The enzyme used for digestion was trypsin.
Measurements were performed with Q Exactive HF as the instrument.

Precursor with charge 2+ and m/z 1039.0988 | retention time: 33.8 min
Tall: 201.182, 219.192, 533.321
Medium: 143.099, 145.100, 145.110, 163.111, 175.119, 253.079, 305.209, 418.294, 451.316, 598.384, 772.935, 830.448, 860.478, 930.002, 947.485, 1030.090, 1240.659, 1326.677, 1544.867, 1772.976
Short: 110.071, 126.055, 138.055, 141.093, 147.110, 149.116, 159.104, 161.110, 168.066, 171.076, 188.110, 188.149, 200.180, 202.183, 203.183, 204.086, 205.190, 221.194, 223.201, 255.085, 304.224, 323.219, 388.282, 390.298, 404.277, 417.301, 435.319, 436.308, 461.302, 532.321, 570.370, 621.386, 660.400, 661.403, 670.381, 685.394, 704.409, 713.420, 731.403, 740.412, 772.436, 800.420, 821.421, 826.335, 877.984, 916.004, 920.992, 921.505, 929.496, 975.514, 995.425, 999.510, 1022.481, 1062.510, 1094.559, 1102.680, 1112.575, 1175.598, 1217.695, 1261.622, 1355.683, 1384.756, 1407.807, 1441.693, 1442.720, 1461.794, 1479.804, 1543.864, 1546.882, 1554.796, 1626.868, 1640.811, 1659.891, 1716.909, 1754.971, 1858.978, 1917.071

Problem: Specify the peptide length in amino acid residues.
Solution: It contains 9 residues.

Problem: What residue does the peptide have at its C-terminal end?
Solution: K (lysine).

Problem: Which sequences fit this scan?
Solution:
1) (+304.21)-LN(+0.98)HK(+304.21)DFDFK(+304.21) (very strong)

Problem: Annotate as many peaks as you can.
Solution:
110.071: imm(H)
305.209: cleaved tag
390.298: a(1)+
418.294: b(1)+
451.316: y(1)+
533.321: b(2)+
598.384: y(2)+
670.381: b(3)+
685.394: int(N(+0.98)HK(+304.21))
704.409: y(6)++
731.403: b(7)-H2O++
772.935: y(7)++
800.420: int(N(+0.98)HK(+304.21)D)
830.448: y(8)++
860.478: y(4)+
975.514: y(5)+
1030.090: precursor-H2O++
1102.680: b(4)+
1217.695: b(5)+
1407.807: y(6)+
1461.794: b(7)-H2O+
1479.804: b(7)+
1544.867: y(7)+
1626.868: b(8)+
1659.891: y(8)+

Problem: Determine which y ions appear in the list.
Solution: y1, y2, y4, y5, y6, y7 and y8.

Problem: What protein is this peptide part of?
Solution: Hemocyanin (C7M84_016210, A0A3R7Q123), residues 477 to 485 (shared; other genes: 2).

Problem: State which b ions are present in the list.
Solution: b1, b2, b3, b4, b5, b7 and b8.